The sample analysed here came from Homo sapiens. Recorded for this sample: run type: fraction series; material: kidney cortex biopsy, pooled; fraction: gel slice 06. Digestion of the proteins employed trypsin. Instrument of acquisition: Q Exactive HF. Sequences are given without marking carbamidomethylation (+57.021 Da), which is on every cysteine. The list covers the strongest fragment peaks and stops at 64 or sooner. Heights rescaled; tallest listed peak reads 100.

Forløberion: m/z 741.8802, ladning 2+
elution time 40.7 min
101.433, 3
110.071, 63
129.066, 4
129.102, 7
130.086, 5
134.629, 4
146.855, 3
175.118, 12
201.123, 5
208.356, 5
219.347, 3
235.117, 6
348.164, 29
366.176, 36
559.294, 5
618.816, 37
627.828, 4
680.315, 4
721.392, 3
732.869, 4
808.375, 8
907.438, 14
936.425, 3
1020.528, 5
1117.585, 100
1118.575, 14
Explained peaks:
* 175.118 = y_1 +R
* 680.315 = y_5
* 808.375 = y_6 +Q
* 907.438 = y_7 +V
* 1020.528 = y_8 +L
* 1117.585 = y_9 +P
* 559.294 = y_9(2+)
* 627.828 = y_10(2+) +H
* 366.176 = b_3 +EVH
* 618.816 = y_10-18(2+)
* 348.164 = b_3-18
* 201.123 = a_2
* 732.869 = parent-18(2+)
* 235.117 = internal HP
* 110.071 = immonium H
Suggested sequence: EVHPLVQCPFTR - 99%
PTMs: only the fixed ones; Elemental formula: C66H103N19O18S; Error: +0.6 ppm; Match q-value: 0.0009; Protein's organism: Homo sapiens; Precursor neutral mass: 1481.746 Da